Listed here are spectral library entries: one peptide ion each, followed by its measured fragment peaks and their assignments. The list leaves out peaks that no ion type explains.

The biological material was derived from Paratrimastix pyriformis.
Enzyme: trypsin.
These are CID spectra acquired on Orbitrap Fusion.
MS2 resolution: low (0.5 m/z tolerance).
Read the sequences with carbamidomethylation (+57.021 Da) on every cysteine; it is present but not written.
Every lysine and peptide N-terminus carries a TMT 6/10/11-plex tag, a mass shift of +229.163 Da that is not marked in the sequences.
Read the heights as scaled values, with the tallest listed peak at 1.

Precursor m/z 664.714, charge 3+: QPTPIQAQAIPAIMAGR
358.36; 0.116 b1 / 417.30; 0.047 y4-17 / 434.21; 0.065 y4 /
447.79; 0.102 b6^2 / 483.44; 0.215 b7^2 / 547.32; 0.082 y5 /
548.12; 0.040 y5 13C / 556.42; 0.050 b3 / 583.04; 1.000 b9^2 /
639.58; 0.713 b10^2 / 653.61; 0.133 b4 / 687.83; 0.447 b11^2 /
715.45; 0.557 y7 / 716.45; 0.228 y7 13C / 766.45; 0.062 b5 /
780.27; 0.109 b13^2 / 828.47; 0.191 y8 / 829.54; 0.089 y8 13C /
899.57; 0.050 y9 / 900.64; 0.060 b16-18^2 / 1027.67; 0.046 y10 /
1374.69; 0.043 b11
Confidence: secure, 99%

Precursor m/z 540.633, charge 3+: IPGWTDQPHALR
175.18; 0.094 y1 / 248.63; 0.183 y4^2 / 288.26; 0.099 y2 /
297.26; 0.237 y5^2 / 315.32; 0.053 a1 / 341.25; 0.048 y3-18 /
342.22; 0.138 y3-17 or b4^2 / 343.29; 0.445 b1 / 359.28; 0.183 y3 /
361.19; 0.075 y6^2 / 418.66; 0.092 y7^2 / 469.33; 0.114 a3 or y8^2 /
534.67; 0.697 prec-18^3 / 562.37; 0.052 y9^2 / 593.34; 1.000 y5 /
594.19; 0.161 y5 13C / 631.43; 0.131 b9^2 / 639.31; 0.155 y11^2 /
667.00; 0.116 b10^2 / 683.35; 0.427 b4 / 684.33; 0.052 b4 13C /
704.34; 0.072 y6-17 / 721.51; 0.185 y6 / 784.46; 0.212 b5 /
836.29; 0.129 y7 / 899.53; 0.405 b6 / 937.37; 0.063 y8 /
1027.51; 0.192 b7
Confidence: secure, 99%

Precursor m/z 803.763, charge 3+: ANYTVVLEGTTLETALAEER
304.26; 0.140 y2 / 416.21; 0.030 y3-17 / 433.27; 0.236 y3 /
434.28; 0.048 y3 13C / 504.21; 0.337 y4 / 505.26; 0.096 y4 13C /
617.30; 0.243 y5 / 618.20; 0.080 y5 13C / 681.08; 0.393 b11-18^2 /
688.35; 0.142 y6 / 689.45; 0.054 y6 13C / 737.68; 0.562 b12-18^2 /
778.44; 0.071 b5 / 779.40; 0.030 b5 13C / 789.28; 0.178 y7 /
790.26; 0.049 y7 13C / 810.98; 0.040 b13^2 / 852.75; 0.105 b14-18^2 /
861.78; 0.134 b14^2 / 877.53; 0.108 b6 / 878.70; 0.059 b6 13C /
888.42; 1.000 b15-18^2 / 897.17; 0.100 b15^2 / 918.45; 0.223 y8 /
919.43; 0.142 y8 13C / 953.90; 0.604 b16^2 / 989.40; 0.483 b17^2 /
1031.49; 0.064 y9 / 1119.65; 0.047 b8 / 1132.66; 0.033 y10 /
1290.72; 0.045 y12
Confidence: secure, 99%

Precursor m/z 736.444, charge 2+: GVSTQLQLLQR
259.23; 0.064 a1 / 286.30; 0.115 y2-17 / 287.31; 0.268 b1 /
303.19; 0.071 y2 / 358.30; 0.322 a2 / 386.35; 0.413 b2 /
399.41; 0.129 y3-17 / 416.40; 0.149 y3 / 445.43; 0.082 a3 /
455.25; 0.064 b3-18 / 473.25; 0.221 b3 / 512.23; 0.090 y4-17 /
546.30; 0.051 a4 / 556.39; 0.091 b4-18 / 574.32; 0.175 b4 /
640.46; 0.067 y5-17 / 657.43; 0.251 y5 / 684.28; 0.071 b5-18 /
702.36; 0.849 b5 / 703.25; 0.064 b5 13C / 727.69; 0.900 prec-18^2 /
770.54; 0.257 y6 / 787.56; 0.051 a6 / 815.44; 0.421 b6 /
898.65; 0.265 y7 / 915.60; 0.067 a7 / 943.46; 0.802 b7 /
944.40; 0.155 b7 13C / 999.60; 0.311 y8 / 1056.71; 0.664 b8 /
1086.76; 1.000 y9 / 1169.83; 0.455 b9 / 1170.92; 0.060 b9 13C /
1185.77; 0.213 y10 / 1186.94; 0.067 y10 13C / 1297.90; 0.366 b10
Confidence: secure, 99%

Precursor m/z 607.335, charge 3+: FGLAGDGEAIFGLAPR
272.30; 0.466 y2 / 343.34; 0.539 y3 / 387.46; 0.046 y7^2 /
422.81; 0.058 y8^2 / 456.39; 0.196 y4 / 488.60; 0.149 b8^2 /
513.35; 0.660 y5 / 524.22; 0.476 b9^2 / 547.50; 0.054 b3 /
572.04; 0.157 b10-18^2 / 573.46; 0.059 y11^2 / 580.80; 0.979 b10^2 /
618.44; 0.069 b4 / 654.36; 0.460 b11^2 / 660.38; 0.639 y6 /
661.35; 0.068 y6 13C / 682.85; 0.731 b12^2 / 739.45; 0.846 b13^2 /
773.48; 0.108 y7 / 774.99; 1.000 b14^2 / 790.39; 0.062 b6 /
844.53; 0.116 y8 / 847.48; 0.053 b7 / 976.57; 0.103 b8 /
1047.69; 0.277 b9 / 1160.63; 0.090 b10
Confidence: secure, 99%